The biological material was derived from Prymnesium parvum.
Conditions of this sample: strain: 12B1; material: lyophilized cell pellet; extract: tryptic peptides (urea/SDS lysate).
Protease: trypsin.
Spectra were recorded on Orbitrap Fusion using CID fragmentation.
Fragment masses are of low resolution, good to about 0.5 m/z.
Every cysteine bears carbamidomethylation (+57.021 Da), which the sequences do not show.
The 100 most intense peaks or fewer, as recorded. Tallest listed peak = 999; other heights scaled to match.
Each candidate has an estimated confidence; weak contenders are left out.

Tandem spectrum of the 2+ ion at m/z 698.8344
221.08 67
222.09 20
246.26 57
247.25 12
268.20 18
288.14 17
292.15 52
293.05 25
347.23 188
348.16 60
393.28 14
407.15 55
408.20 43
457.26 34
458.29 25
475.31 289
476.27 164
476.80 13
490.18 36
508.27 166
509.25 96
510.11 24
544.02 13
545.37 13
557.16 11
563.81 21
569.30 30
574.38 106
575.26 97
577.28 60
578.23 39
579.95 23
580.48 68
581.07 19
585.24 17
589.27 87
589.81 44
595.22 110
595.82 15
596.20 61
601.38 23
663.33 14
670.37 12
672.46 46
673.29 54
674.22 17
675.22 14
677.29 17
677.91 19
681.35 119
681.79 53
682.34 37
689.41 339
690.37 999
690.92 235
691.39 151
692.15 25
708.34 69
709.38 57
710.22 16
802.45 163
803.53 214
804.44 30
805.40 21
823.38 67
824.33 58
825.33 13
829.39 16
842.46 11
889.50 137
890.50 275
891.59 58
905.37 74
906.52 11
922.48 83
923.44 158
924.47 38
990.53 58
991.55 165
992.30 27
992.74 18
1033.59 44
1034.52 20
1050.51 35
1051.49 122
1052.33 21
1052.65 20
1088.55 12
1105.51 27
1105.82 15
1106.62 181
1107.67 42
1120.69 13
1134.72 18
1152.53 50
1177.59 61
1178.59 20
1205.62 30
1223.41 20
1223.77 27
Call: GYADTSLDVQTAR [99%]
Mods: none
Chemical formula: C58H93N17O23
Precursor mass error: -6.3 ppm
Intensity explained: 32%
Bond coverage: 10 of 12
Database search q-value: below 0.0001
Protein: Glutathione transferase (AB1Y20_021282, A0AB34JIA6)
Residues: 109-121
Protein's organism: Prymnesium parvum
Neutral mass: 1395.654 Da
Stretches of unproven order: G1-Y2, A12-R13
Matched peaks:
m/z 221.08: b2
m/z 246.26: y2
m/z 292.15: b3
m/z 347.23: y3
m/z 407.15: b4
m/z 457.26: y4-18
m/z 475.31: y4
m/z 490.18: b5-18
m/z 508.27: b5
m/z 574.38: y5
m/z 577.28: b6-18
m/z 595.22: b6
m/z 672.46: y6-17
m/z 689.41: y6
m/z 708.34: b7
m/z 802.45: y7
m/z 823.38: b8
m/z 889.50: y8
m/z 922.48: b9
m/z 990.53: y9
m/z 1050.51: b10
m/z 1105.51: y10
m/z 1205.62: b12-17